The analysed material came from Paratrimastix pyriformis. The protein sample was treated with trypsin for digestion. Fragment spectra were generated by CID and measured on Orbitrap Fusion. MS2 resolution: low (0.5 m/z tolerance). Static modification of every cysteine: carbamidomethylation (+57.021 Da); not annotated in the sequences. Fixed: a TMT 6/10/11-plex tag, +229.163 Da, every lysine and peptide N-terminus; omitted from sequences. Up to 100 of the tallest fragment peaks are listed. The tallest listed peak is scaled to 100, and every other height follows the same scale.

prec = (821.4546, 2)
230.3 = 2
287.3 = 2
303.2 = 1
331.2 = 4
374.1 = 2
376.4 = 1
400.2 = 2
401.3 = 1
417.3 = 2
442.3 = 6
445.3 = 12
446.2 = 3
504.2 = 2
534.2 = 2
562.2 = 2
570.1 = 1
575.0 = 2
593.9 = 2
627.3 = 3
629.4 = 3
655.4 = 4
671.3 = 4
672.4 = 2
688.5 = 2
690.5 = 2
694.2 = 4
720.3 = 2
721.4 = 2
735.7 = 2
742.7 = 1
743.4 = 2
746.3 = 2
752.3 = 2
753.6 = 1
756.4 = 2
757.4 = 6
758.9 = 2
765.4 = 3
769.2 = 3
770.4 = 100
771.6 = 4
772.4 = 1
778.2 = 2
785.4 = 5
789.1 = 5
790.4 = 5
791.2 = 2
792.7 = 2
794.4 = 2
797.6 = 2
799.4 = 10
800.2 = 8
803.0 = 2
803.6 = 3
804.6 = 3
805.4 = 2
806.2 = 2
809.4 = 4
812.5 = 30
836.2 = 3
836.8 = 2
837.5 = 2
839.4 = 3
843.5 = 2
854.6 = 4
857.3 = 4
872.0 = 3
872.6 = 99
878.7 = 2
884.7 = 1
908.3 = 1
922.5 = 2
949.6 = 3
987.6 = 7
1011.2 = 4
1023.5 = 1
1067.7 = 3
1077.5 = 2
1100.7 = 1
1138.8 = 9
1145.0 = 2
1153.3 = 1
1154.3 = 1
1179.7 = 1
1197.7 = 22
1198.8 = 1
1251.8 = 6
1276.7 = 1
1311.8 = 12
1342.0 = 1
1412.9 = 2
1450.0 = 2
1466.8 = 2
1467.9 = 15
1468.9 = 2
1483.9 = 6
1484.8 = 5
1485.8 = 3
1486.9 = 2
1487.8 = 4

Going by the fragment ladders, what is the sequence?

In neutral form, the 2+ precursor at m/z 821.4546 has a mass of 1640.895 Da.

y ions read from the C-terminal end; the starting point is water plus a proton (19.018):
y ion 688.5: +669.5 = an unassigned stretch
y ion 785.4: +96.9 = P
y ion 872.6: +87.2 = S
y ion 987.6: +115.0 = D
y ion 1197.7: +210.1 = perhaps L/I + P (order unknown)
y ion 1311.8: +114.1 = N
Going from the last y ion to the whole peptide (MH+): 330.1 = T with the terminal +229.16

b ions read from the N-terminal end; the starting point is a proton (1.007):
b1 331.2: +330.2 = T with the terminal +229.16
b2 445.3: +114.1 = N
b4 655.4: +210.1 = perhaps L/I + P (order unknown)
b5 770.4: +115.0 = D
b6 857.3: +86.9 = S
b8 1067.7: +210.4 = perhaps L/I + P (order unknown)
b9 1138.8: +71.1 = A
b10 1251.8: +113.0 = L/I
b12 1467.9: +216.1 = perhaps D + T, or E + S (order unknown)
Spacing between the final b ion and MH+ minus water: 156.0 = R

Joining the ladders at b 1067.7 and y 688.5: 113.3 = L/I

Partial sequence: TN(210.1 Da)DSPLAL(216.1 Da)R. L is written for L/I.

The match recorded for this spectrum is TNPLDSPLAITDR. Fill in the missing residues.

- PL: calculated 210.137, observed 210.1
- TD: calculated 216.075, observed 216.1
Whole peptide: calculated 1640.894 Da, measured 1640.895.

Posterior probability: 99%
Annotation: 331.2 b1, 445.3 b2, 446.2 b2 iso1, 627.3 a4, 655.4 b4, 688.5 y6, 752.3 b5-18, 770.4 b5, 785.4 y7, 812.5 precursor-18(2+), 839.4 b6-18, 854.6 y8-18, 857.3 b6, 872.6 y8, 987.6 y9, 1067.7 b8, 1138.8 b9, 1197.7 y11, 1198.8 y11 iso1, 1251.8 b10, 1311.8 y12, 1467.9 b12, 1468.9 b12 iso1